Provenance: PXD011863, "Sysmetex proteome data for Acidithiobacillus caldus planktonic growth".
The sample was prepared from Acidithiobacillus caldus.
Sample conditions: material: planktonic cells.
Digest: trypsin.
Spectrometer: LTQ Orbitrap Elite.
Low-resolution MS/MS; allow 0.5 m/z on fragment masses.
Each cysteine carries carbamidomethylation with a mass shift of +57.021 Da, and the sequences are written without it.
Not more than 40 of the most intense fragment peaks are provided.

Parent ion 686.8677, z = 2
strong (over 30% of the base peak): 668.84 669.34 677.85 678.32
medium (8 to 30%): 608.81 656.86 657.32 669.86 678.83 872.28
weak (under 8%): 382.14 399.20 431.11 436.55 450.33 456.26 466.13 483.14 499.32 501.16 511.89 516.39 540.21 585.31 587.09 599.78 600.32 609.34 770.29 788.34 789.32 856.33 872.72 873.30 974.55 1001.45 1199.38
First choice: RIEGEDRTQIR
Match probability: 99%
Monoisotopic mass: 1371.7219 Da
Explained intensity: 29%
Taxon: Acidithiobacillus caldus
Residues whose order the peaks leave open: I2-E3, G4-E5, D6-R11
Identified fragments: y8 (974.55), y10++ (608.81), b5 (585.31), prec-H2O++ (677.85)